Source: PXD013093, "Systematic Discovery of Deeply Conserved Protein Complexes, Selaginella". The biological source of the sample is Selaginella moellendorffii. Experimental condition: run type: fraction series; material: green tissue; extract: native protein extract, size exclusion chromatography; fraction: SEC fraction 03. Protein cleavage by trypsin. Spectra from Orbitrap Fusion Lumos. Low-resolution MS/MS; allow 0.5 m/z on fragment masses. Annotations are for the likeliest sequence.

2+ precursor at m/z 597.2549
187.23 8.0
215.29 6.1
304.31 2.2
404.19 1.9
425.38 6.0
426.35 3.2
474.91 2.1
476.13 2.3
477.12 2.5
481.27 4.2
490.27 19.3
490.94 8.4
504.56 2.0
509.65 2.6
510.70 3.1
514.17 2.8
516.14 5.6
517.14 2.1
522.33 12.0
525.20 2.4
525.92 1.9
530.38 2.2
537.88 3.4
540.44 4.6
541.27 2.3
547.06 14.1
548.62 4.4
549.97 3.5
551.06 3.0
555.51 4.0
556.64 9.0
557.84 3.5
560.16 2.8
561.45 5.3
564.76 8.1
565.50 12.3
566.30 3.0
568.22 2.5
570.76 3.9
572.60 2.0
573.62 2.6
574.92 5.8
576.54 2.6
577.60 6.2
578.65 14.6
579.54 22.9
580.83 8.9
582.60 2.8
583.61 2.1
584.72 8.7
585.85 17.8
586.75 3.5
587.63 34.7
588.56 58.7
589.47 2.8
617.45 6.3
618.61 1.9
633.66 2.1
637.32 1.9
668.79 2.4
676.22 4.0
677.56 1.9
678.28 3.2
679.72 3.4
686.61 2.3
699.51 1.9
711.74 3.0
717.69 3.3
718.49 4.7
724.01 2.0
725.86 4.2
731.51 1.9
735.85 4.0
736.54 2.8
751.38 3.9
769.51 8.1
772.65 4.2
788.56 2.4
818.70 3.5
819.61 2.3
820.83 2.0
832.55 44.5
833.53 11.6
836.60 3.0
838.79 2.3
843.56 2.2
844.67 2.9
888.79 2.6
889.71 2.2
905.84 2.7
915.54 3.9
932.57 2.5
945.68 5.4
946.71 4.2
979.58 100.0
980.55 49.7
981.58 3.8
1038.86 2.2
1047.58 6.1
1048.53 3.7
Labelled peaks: 425.38: y3 | 832.55: y6 | 979.58: y7 | 490.27: y7 2+ | 547.06: y8 2+ | 215.29: b2 | 769.51: b6 | 932.57: b7 | 1047.58: b8 | 699.51: y5-H2O | 751.38: b6-H2O | 187.23: a2 | 833.53: y6 isotope | 980.55: y7 isotope | 1048.53: b8 isotope
Shortlist:
1) TLM[Oxidation]DEYYDK	0.99
Modified residues: oxidation on M3; Molecular formula: C52H76N10O20S; Monoisotopic mass: 1192.4958 Da; Intensity explained: 39%; Bonds covered: 6 of 8; Protein: Fiber protein Fb15 (SELMODRAFT_78322, D8QW09); Residues: 37-45